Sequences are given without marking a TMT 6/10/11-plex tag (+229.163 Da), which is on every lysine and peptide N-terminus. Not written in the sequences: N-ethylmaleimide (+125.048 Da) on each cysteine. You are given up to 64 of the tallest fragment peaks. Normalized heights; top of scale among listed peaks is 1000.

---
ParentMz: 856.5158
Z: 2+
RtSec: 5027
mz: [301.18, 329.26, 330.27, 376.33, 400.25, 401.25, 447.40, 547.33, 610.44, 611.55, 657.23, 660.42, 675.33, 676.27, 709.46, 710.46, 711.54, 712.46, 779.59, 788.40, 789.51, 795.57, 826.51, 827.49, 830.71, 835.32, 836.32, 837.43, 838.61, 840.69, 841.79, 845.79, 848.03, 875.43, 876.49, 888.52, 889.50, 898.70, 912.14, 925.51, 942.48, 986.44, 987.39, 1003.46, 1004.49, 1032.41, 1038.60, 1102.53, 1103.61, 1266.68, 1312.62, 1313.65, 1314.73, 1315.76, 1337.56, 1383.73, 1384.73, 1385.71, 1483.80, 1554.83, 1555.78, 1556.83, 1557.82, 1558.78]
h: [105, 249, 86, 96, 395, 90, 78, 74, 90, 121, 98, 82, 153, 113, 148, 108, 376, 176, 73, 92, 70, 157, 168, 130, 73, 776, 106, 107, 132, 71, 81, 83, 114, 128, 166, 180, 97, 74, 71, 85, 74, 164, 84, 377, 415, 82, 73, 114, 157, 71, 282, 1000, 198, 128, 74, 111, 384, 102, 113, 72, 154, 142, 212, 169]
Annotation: [(376.33, "y1 +K"), (447.40, "y2 +A"), (675.33, "y3 +C"), (788.40, "y4 +L"), (875.43, "y5 +S"), (1003.46, "y6 +Q"), (1102.53, "y7 +V"), (1312.62, "y9 +PL"), (1383.73, "y10 +A"), (329.26, "b1 +V"), (400.25, "b2 +A"), (610.44, "b4 +PL"), (709.46, "b5 +V"), (837.43, "b6 +Q"), (301.18, "a1"), (401.25, "b2 M+1")]
Interpretation: VAPLVQSLCAK
Match confidence: 0.99
Modifications: only the fixed ones
Monoisotopic mass: 1711.0108 Da
Bonds covered: 9 of 10
Protein match: Acyl-CoA (8-3)-desaturase (Fads1, Q920L1)
Position in protein: 402-412
Organism: Mus musculus
Stretches of unproven order: P3-L4

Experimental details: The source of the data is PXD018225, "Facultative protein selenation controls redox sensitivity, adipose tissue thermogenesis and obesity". Origin (species): Mus musculus. The proteins were cleaved with trypsin. Data were collected with CID fragmentation on LTQ Orbitrap Velos. Fragment tolerance: 0.5 m/z.